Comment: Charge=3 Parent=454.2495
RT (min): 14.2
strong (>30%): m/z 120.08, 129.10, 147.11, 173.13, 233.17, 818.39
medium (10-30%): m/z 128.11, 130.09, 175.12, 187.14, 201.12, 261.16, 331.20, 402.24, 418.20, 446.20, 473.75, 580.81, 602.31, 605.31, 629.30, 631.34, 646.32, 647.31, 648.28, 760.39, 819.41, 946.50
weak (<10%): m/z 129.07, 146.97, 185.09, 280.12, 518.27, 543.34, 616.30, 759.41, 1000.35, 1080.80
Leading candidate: VTTIKSEAEAPSK
Confidence in the match: firm
Could also be: -
Formula: C58H101N15O22
Monoisotopic mass: 1359.7246 Da
Intensity explained: 42%
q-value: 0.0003
Identified fragments:
129.10	y1-H2O
130.09	y1-NH3
147.11	y1
173.13	a2
201.12	b2
331.20	y3
402.24	y4
473.75	y9++
580.81	y11++
602.31	y6
631.34	y12++
818.39	y8
946.50	y9

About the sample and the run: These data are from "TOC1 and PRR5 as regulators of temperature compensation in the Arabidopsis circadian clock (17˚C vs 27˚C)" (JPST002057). Species sampled: Arabidopsis thaliana. Digestion of the proteins employed trypsin. Instrument used: Orbitrap Exploris 480. Fragmentation used: HCD.